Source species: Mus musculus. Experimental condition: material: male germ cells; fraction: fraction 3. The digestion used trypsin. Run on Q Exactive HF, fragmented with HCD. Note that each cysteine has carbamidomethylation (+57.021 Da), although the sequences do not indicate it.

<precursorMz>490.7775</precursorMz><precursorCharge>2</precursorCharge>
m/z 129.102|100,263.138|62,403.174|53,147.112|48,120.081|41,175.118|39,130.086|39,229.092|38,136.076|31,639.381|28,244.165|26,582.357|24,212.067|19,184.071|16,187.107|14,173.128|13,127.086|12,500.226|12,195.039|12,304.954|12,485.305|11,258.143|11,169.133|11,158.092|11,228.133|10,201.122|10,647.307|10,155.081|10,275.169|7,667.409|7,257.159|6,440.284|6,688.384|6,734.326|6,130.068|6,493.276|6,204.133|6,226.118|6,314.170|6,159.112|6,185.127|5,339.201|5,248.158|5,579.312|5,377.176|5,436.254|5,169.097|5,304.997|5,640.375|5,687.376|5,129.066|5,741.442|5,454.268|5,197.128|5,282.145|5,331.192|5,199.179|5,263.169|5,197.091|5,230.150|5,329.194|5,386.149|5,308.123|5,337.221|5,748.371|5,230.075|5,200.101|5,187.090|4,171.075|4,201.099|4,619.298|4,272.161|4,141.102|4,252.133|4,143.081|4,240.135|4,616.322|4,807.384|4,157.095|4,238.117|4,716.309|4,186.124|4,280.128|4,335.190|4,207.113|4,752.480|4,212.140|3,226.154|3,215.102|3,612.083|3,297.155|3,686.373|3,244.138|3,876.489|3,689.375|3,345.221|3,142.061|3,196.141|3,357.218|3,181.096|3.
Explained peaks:
m/z 129.102: y1-18
m/z 147.112: y1
m/z 130.086: y1-17
m/z 229.092: b2
m/z 639.381: y6
m/z 582.357: y5
m/z 212.067: b2-17
m/z 485.305: y4
m/z 258.143: y2-17
m/z 275.169: y2
m/z 257.159: y2-18
m/z 339.201: internal-PLQ
m/z 436.254: internal-PPLQ
m/z 201.099: a2
m/z 252.133: internal-GPP
Proposed peptide: NNLGPPLQK
ID confidence: secure, 99%
Modifications: none
Elemental formula: C43H73N13O13
Error: -4.7 ppm
Matched intensity: 33%
Bond coverage: 6 of 8
Organism: Mus musculus
Precursor neutral mass: 979.540 Da